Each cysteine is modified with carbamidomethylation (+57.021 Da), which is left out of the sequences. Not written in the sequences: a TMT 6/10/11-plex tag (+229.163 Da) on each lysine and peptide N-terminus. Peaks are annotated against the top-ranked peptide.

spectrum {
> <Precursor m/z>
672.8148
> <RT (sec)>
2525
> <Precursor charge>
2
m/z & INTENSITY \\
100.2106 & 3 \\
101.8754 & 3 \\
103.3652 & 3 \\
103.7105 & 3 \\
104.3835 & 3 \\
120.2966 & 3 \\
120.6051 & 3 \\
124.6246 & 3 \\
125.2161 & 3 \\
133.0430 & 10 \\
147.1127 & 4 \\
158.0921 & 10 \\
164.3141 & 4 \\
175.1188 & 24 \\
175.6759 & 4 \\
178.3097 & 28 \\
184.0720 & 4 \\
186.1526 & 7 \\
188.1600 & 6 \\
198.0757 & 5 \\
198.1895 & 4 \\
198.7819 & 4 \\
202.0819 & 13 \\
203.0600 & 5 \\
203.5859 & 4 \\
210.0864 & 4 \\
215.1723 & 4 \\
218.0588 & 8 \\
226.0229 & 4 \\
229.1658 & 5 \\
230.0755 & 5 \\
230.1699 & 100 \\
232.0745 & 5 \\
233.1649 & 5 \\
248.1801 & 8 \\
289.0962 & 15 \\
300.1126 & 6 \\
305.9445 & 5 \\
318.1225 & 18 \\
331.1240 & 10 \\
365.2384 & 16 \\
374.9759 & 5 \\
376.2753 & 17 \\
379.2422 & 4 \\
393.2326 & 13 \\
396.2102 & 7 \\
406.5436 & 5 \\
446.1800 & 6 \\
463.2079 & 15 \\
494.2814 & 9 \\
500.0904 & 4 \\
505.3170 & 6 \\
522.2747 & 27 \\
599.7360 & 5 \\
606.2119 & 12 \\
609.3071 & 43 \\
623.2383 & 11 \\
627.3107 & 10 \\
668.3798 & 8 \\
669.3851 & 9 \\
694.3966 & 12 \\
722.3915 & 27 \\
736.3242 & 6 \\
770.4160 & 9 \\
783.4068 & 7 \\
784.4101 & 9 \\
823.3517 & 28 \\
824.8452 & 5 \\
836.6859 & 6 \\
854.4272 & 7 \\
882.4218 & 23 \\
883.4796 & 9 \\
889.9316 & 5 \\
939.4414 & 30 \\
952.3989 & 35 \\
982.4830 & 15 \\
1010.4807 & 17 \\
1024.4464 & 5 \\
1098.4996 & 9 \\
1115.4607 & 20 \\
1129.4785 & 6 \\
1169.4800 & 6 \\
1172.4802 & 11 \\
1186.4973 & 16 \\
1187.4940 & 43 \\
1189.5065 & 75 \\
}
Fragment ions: [(175.1188, "y1"), (463.2079, "y4"), (623.2383, "y5"), (736.3242, "y6"), (823.3517, "y7"), (952.3989, "y8"), (393.2326, "b1"), (522.2747, "b2"), (609.3071, "b3"), (722.3915, "b4"), (882.4218, "b5"), (939.4414, "b6"), (1010.4807, "b7"), (158.0921, "y1-NH3"), (318.1225, "y2-NH3"), (446.1800, "y4-NH3"), (606.2119, "y5-NH3"), (365.2384, "a1"), (494.2814, "a2"), (694.3966, "a4"), (854.4272, "a5"), (982.4830, "a7"), (289.0962, "CGA internal"), (133.0430, "imm C(cam)"), (230.1699, "intact tag")]
Rank 1: YESLCGACR - 99%
Modifications: only the fixed ones
Chemical formula: C52[13C]4H90N15[15N]O18S2
Explained intensity: 51%
Cleavages seen: 8 of 8
Protein match: Gamma-interferon-inducible lysosomal thiol reductase (Ifi30, Q9ESY9)
Residues: 65-73
Taxon: Mus musculus
Precursor neutral mass: 1343.615 Da
Peptide ends: one end was not made by the enzyme
Stretches of unproven order: none

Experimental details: The sample under study is from Mus musculus. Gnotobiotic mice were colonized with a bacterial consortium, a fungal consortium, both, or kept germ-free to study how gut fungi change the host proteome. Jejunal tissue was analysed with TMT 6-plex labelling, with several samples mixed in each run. The protease here was trypsin. Instrument = Orbitrap Fusion Lumos; fragmentation = HCD.